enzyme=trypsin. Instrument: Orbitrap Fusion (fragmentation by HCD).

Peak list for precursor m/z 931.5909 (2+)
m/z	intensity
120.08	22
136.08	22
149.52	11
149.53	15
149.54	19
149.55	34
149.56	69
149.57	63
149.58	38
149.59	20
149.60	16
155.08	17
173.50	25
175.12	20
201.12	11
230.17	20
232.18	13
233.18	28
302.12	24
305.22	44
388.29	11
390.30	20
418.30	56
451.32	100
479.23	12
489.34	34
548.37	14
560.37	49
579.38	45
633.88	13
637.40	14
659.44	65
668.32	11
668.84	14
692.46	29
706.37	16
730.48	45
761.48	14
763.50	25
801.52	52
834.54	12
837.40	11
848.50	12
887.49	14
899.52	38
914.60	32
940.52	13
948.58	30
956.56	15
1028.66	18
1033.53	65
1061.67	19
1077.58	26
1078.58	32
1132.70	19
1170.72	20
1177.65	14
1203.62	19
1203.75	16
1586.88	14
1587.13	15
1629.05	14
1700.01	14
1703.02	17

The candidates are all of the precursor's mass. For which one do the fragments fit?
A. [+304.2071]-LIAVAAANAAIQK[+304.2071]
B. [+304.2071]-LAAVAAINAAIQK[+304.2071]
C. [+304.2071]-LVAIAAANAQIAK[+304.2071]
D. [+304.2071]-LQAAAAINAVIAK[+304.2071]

B, i.e. [+304.2071]-LAAVAAINAAIQK[+304.2071]. Matched b and y ions: 10 for A, 18 for B, 7 for C and 2 for D.

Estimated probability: 99%
Peak identities: 451.32: y(1); 659.44: b(4); 418.30: b(1); 801.52: b(6); 560.37: b(3); 730.48: b(5); 579.38: y(2); 305.22: cleaved tag; 489.34: b(2); 914.60: b(7); 948.58: y(6); 692.46: y(3); 763.50: y(4); 390.30: a(1); 1170.72: b(10); 1061.67: y(7); 1132.70: y(8); 1028.66: b(8); 1203.75: y(9); 834.54: y(5)